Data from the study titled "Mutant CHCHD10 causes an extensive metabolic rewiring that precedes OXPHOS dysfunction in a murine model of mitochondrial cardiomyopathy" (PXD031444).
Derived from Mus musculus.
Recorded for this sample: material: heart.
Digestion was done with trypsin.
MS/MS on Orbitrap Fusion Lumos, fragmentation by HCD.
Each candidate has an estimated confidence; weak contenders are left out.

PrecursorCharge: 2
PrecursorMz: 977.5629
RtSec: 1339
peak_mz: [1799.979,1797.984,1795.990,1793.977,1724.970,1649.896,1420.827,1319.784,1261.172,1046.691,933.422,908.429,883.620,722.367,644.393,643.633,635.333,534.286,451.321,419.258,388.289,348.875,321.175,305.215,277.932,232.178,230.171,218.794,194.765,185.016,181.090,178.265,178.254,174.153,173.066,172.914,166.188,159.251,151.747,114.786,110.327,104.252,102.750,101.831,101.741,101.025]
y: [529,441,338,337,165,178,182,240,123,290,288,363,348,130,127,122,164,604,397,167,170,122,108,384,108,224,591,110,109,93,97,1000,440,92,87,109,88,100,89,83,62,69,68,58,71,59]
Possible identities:
* (tmtpro)-NDTSGEYK(tmtpro)K(tmtpro) 99%
Mods: a TMTpro tag on the N-terminus, a TMTpro tag on K8 and a TMTpro tag on K9 | Calculated mass: 1953.0989 Da | Mass error: +6.3 ppm | Matched intensity: 32%
Peak identities:
- tag ion, 305.215
- b1, 419.258
- y1, 451.321
- b2, 534.286
- b3, 635.333
- b4, 722.367
- y2, 883.620
- b6, 908.429
- y3, 1046.691
- y6, 1319.784
- y7, 1420.827